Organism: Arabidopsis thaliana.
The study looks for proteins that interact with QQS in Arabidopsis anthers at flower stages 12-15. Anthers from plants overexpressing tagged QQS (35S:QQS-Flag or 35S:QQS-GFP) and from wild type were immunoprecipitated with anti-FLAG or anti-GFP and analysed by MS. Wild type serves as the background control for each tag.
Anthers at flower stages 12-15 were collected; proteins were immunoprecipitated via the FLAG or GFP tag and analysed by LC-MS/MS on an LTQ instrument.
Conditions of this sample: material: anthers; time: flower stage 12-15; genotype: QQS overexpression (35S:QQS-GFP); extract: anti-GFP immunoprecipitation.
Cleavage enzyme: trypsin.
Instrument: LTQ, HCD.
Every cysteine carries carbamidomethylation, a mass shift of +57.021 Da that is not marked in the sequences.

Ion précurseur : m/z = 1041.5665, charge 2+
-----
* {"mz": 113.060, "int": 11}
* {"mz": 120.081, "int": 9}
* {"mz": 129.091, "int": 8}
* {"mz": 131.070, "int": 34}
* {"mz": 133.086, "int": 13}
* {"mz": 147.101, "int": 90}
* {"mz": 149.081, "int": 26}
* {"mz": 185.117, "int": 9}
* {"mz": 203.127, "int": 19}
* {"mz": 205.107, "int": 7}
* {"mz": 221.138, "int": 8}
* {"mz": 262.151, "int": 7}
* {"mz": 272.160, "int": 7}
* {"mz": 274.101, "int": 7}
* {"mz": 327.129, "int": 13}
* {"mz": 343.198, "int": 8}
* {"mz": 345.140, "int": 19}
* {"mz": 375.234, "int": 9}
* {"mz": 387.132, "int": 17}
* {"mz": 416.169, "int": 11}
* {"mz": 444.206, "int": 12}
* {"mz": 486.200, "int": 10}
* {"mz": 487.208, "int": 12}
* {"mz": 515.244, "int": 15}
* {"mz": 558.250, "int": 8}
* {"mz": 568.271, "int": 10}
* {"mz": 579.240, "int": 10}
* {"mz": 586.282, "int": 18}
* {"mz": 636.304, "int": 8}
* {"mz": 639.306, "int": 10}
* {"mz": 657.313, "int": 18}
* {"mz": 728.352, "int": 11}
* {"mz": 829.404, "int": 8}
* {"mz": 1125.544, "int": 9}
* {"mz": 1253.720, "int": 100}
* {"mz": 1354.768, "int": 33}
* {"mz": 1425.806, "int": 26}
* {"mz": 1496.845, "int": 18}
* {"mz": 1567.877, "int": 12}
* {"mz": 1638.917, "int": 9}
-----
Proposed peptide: GDTAVAAAATPGANIAELIISR
Estimated confidence: fairly high, 90%
Modified residues: none
Elemental formula: C89H152N26O31
Precursor error: +3.2 ppm
Explained intensity: 54%
Cleavages seen: 10 of 21
From protein: Ribonuclease TUDOR 2 (TSN2, Q9FLT0)
Species: Arabidopsis thaliana
Matched peaks:
  1253.720 y12
  1354.768 y13
  1425.806 y14
  345.140 b4
  586.282 b7
  1496.845 y15
  657.313 b8
  515.244 b6
  327.129 b4-H2O
  1567.877 y16
  444.206 b5
  728.352 b9
  568.271 b7-H2O
  639.306 b8-H2O
  1638.917 y17
  375.234 y3
  829.404 b10
  343.198 internal TAVA
  272.160 internal TAV
  262.151 y2
  274.101 b3